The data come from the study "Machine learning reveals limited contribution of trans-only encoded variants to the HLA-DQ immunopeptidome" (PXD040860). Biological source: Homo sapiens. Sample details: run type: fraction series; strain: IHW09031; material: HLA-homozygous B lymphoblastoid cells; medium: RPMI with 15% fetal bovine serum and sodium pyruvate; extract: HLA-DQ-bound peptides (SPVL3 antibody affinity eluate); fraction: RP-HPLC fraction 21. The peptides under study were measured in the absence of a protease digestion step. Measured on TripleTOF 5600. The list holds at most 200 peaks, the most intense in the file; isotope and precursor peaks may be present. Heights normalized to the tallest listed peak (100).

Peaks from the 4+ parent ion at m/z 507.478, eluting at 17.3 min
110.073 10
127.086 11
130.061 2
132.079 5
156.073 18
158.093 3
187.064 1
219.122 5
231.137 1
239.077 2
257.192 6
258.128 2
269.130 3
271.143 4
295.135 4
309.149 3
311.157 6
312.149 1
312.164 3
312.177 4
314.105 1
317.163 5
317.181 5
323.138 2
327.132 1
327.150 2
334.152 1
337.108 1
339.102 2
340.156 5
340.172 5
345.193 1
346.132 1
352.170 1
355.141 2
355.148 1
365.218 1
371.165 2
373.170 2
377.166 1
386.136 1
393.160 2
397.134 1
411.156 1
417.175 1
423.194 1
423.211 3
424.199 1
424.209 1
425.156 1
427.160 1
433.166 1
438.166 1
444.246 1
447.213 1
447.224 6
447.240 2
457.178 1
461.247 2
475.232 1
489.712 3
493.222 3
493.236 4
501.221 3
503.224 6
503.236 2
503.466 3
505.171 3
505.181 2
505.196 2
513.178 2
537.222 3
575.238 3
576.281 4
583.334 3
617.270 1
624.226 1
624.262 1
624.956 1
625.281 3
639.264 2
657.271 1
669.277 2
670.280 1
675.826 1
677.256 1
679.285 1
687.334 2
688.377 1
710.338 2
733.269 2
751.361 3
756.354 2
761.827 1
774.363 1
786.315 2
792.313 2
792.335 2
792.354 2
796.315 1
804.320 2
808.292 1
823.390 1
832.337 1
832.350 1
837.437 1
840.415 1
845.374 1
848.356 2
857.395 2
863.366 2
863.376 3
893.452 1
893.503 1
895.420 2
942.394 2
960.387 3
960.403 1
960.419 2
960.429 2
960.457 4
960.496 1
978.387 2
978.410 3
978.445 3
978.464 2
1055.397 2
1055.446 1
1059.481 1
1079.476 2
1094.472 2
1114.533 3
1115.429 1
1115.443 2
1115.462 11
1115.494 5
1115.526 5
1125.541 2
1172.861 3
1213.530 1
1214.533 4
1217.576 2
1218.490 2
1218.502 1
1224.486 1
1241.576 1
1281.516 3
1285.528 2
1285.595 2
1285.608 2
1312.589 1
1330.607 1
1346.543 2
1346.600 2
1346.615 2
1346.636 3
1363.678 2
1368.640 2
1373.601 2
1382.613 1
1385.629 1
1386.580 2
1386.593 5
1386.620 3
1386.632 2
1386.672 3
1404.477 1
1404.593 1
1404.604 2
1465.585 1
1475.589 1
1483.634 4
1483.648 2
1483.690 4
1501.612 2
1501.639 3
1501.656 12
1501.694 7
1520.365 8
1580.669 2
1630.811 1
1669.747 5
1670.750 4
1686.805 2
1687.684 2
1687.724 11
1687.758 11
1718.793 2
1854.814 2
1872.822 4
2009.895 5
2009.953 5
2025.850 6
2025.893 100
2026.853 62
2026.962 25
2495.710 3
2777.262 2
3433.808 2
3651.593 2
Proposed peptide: GPNAWDTAVHDASEEYKH (99%)
PTMs: none
Share of listed intensity explained: 24%
Source protein: Transmembrane protein 222 (TMEM222, Q9H0R3)
Position in protein: 117-134
Annotated peaks: 110.073 [imm(H)]; 127.086 [a(2)]; 156.073 [y(1)]; 269.130 [b(3)]; 312.164 [a(4)]; 323.138 [b(4)-NH3]; 340.156 [b(4)]; 411.156 [internal HDAS]; 423.194 [y(7)-H2O++]; 447.240 [y(3)]; 489.712 [y(8)++]; 493.222 [y(17)++++]; 501.221 [y(13)+++]; 503.224 [parent-NH3++++]; 503.466 [parent-NH3++++ iso1]; 576.281 [y(4)]; 624.226 [b(6)-NH3]; 624.956 [y(16)+++]; 657.271 [y(17)+++]; 687.334 [y(5)-H2O]; 751.361 [y(13)++]; 774.363 [y(6)-H2O]; 792.354 [y(6)]; 796.315 [b(8)-NH3]; 845.374 [y(7)-H2O]; 863.366 [b(16)-H2O++]; 863.376 [y(7)]; 895.420 [b(9)-NH3]; 960.419 [y(8)-H2O]; 978.410 [y(8)]; 1115.462 [y(9)]; 1214.533 [y(10)]; 1217.576 [b(12)-H2O]; 1218.502 [b(12)-NH3]; 1285.595 [y(11)]; 1368.640 [y(12)-H2O]; 1386.632 [y(12)]; 1483.648 [y(13)-H2O]; 1501.656 [y(13)]; 1580.669 [b(15)]; 1669.747 [y(14)-H2O]; 1670.750 [y(14)-H2O iso1]; 1687.724 [y(14)]; 1854.814 [b(17)-NH3]; 1872.822 [y(16)]